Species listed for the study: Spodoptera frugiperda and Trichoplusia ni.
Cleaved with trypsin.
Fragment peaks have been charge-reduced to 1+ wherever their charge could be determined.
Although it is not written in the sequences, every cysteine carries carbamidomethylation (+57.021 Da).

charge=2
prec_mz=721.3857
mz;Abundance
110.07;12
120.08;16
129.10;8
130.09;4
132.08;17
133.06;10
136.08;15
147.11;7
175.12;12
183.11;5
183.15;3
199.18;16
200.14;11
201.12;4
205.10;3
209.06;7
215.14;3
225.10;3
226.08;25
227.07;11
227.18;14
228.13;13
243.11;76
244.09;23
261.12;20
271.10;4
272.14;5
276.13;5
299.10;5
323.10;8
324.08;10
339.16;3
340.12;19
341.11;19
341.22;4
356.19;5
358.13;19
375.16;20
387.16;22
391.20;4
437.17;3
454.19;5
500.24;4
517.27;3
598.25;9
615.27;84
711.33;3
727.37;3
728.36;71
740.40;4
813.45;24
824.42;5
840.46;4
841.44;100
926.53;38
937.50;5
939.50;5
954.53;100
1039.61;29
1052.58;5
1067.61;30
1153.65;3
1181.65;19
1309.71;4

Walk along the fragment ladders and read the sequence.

The precursor ion (m/z 721.3857, charge 2+) has a neutral mass of 1440.757 Da.

Stepping through the y ions from the C-terminus, beginning from water plus a proton (19.018):
y1 133.06: +114.04 = N
y2 261.12: +128.06 = Q
y3 375.16: +114.04 = N
Mass difference, last y ion to MH+: 1066.60 = an unread stretch

b ladder, starting at 1.007 for a proton, read from the N-terminus:
b2 272.14: +271.13 = a gap consistent with D + R
b3 387.16: +115.02 = D
b4 500.24: +113.08 = L/I
b5 615.27: +115.03 = D
b6 728.36: +113.09 = L/I
b7 841.44: +113.08 = L/I
b8 954.53: +113.09 = L/I
b9 1067.61: +113.08 = L/I
b10 1181.65: +114.04 = N
b11 1309.71: +128.06 = Q
Interval from the last b ion to the full peptide (MH+ less H2O): 114.04 = N

Sequence with mass gaps: (271.13 Da)DLDLLLLNQN. L = Leu or Ile.

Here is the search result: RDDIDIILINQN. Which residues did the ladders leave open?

271.13: RD, 271.128 by calculation
Its calculated mass is 1440.757 Da, and the precursor gives 1440.757.

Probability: 99%
Assignments: y1 = 133.06; internal-II-CO = 199.18; internal-IN-CO = 200.14; internal-II = 227.18; internal-IN = 228.13; y2-H2O = 243.11; y2-NH3 = 244.09; y2 = 261.12; b2 = 272.14; internal-LIN = 341.22; internal-INQ = 356.19; y3-NH3 = 358.13; y3 = 375.16; b3 = 387.16; b4 = 500.24; b5-NH3 = 598.25; b5 = 615.27; b6-NH3 = 711.33; b6 = 728.36; a7 = 813.45; b7-NH3 = 824.42; b7 = 841.44; a8 = 926.53; b8-NH3 = 937.50; b8 = 954.53; a9 = 1039.61; b9 = 1067.61; a10 = 1153.65; b10 = 1181.65; b11 = 1309.71